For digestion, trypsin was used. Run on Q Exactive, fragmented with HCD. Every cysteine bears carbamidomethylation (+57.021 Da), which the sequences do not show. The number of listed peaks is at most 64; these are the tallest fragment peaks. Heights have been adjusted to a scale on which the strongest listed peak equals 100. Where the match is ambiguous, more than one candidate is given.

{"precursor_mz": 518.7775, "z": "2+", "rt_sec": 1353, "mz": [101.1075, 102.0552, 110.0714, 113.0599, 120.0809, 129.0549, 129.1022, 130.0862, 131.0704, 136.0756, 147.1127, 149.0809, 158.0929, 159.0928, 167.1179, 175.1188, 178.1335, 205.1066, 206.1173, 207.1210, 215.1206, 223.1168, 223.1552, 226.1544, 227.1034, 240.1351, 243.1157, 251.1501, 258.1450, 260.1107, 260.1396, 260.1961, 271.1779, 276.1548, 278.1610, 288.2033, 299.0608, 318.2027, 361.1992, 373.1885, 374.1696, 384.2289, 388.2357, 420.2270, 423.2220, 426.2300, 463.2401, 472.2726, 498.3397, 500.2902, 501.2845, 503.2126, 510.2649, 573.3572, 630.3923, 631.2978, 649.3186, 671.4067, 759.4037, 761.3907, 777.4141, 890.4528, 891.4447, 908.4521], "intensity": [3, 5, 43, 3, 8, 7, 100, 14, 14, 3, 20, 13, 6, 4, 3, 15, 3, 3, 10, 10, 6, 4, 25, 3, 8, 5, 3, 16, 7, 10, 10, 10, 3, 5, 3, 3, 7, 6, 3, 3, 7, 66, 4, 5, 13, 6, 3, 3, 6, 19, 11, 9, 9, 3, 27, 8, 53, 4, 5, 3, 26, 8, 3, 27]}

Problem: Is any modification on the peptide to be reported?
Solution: Negative.

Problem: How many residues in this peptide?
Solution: Peptide length = 8 residues.

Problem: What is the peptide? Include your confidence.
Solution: KMKPEFEK
Conf.: 0.99

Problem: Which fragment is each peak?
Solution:
147.11 y1
276.15 y2
423.22 y3
649.32 y5
777.41 y6
908.45 y7
260.14 b2
388.24 b3
761.39 b6
890.45 b7
129.10 y1-H2O
130.09 y1-NH3
258.15 y2-H2O
631.30 y5-H2O
759.40 y6-H2O
243.12 b2-NH3
101.11 a1
510.26 parent-NH3²⁺
374.17 int. PEF
503.21 int. PEFE
102.06 immonium E
120.08 immonium F